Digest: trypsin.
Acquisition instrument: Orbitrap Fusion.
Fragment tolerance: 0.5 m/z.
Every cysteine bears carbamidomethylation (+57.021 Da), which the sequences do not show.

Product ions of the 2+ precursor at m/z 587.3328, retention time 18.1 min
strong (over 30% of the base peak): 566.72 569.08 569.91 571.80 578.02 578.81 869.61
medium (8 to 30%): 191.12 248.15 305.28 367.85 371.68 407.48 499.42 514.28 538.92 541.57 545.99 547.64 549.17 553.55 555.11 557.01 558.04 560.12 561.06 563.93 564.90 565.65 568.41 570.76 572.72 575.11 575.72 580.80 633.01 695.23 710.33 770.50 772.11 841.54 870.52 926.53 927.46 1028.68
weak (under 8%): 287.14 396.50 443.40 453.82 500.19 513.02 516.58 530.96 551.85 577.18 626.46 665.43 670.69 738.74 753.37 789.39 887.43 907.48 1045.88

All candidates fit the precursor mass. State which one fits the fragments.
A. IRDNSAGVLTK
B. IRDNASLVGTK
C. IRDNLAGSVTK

Candidate B. Count the b and y ions that match: 7 for A, 10 for B and 6 for C.

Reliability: 99%
Ion assignments: 248.15 y2+, 287.14 y3-H2O+, 305.28 y3+, 499.42 b4+, 530.96 y10++, 578.81 precursor-H2O++, 753.37 b7-NH3+, 770.50 b7+, 789.39 y8+, 869.61 b8+, 870.52 b8+ iso1, 887.43 y9-NH3+, 926.53 b9+